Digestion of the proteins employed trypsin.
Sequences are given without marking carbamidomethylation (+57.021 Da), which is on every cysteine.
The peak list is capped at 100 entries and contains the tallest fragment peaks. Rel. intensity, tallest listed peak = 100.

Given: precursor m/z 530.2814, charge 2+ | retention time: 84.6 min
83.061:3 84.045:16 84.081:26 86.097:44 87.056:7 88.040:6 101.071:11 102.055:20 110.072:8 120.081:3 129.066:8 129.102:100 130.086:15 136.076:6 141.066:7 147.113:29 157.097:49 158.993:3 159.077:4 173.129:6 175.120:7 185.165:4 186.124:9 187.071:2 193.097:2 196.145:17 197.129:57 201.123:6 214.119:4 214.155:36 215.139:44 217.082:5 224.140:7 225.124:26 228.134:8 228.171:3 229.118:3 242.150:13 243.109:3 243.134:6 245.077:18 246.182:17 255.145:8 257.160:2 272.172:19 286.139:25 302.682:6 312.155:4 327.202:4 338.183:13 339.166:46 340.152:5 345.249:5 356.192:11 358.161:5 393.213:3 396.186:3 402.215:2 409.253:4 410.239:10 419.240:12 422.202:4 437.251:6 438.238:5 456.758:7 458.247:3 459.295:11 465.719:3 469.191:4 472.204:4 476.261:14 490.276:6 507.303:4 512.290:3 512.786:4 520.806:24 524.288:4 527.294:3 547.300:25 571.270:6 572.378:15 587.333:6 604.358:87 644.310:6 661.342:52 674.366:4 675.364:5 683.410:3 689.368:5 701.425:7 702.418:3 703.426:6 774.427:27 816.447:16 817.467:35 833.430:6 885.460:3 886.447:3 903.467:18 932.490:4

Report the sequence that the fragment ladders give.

Since the precursor at m/z 530.2814 has charge 2+, its neutral mass is 1058.548 Da.

From a start of water plus a proton (19.018), the y ions read from the C-terminal end:
y1 175.120: +156.102 = R
y2 272.172: +97.052 = P
y3 419.240: +147.068 = F
y4 490.276: +71.036 = A
y5 547.300: +57.024 = G
y6 661.342: +114.042 = N
y7 774.427: +113.085 = L/I
y8 903.467: +129.040 = E
Going from the last y ion to the whole peptide (MH+): 156.09 = possibly R, or G + V (order not shown)

b series (read from the N-terminus; start 1.007, a proton):
b 157.097: +156.090 = possibly R, or G + V (order not shown)
b 286.139: +129.042 = E
b 885.460: +599.321 = a gap (residues unknown)
Whole peptide (MH+, less water) minus the last b ion: 156.08 = R

Together the steps give [gap 156.090]ELNGAFPR, with each open stretch written as its mass. Mass does not tell L from I, so L stands for either.

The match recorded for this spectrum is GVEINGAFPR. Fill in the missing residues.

156.090 = GV (calculated 156.090)
The whole peptide comes to 1058.551 Da, against 1058.548 measured.

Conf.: very strong
Identified fragments:
84.045,imm. E-H2O
86.097,imm. L/I
87.056,imm. N
102.055,imm. E
120.081,imm. F
129.102,a2
157.097,b2
175.120,y1
243.109,internal-NGA
255.145,y2-NH3
272.172,y2
286.139,b3
356.192,internal-INGA
402.215,y3-NH3
419.240,y3
490.276,y4
547.300,y5
644.310,y6-NH3
661.342,y6
774.427,y7
885.460,b9
886.447,y8-NH3
903.467,y8
Apparently also in the isolation window: ELDELNVVK (2+), giving y1 147.113, b2 243.134, y2 246.182, y3 345.249, b3 358.161, y4 459.295, y5 572.378, y7 816.447